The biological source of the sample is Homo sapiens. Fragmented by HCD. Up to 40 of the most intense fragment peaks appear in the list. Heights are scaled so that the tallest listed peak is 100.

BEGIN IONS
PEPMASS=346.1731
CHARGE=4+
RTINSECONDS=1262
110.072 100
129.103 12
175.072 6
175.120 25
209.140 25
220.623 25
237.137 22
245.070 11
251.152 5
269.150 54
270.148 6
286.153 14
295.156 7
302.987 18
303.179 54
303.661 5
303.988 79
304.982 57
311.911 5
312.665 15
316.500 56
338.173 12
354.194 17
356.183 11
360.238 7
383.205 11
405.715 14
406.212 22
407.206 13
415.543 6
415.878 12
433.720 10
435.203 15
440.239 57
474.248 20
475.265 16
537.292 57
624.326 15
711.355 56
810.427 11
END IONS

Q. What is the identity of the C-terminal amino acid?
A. The residue is arginine (R).

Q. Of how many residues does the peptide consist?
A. Its length is 12 residues.

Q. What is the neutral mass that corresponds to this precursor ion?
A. From (m/z − 1.00728) × 4 we get 1380.663 Da.

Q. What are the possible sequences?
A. M(ox)SSLHVSSPHQR [very high]

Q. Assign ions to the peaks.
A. {"imm H": 110.072, "y3": 440.239, "y4": 537.292, "y6": 711.355, "y8+++": 316.500, "y2": 303.179, "y4++": 269.150, "y1": 175.120, "y3++": 220.623, "int. HV-CO": 209.140, "int. HV": 237.137, "y8++": 474.248, "y9+++": 354.194, "y5++": 312.665, "y5": 624.326, "y2-NH3": 286.153, "y7++": 405.715, "y10+++": 383.205, "y6++": 356.183, "y7": 810.427, "int. SS": 175.072, "int. LH": 251.152, "y5-H2O++": 303.661}

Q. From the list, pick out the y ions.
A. y1, y2, y3, y4, y5, y6, y7, y8, y9 and y10.

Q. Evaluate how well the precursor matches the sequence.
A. The computed m/z is 346.1715; the error is therefore +4.7 ppm.

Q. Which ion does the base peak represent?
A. The peak at m/z 110.072 is the ion imm H, which here means the immonium ion of histidine.

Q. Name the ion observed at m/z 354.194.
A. For m/z 354.194, the assignment is y9+++: the last 9 residues (LHVSSPHQR), charge 3+.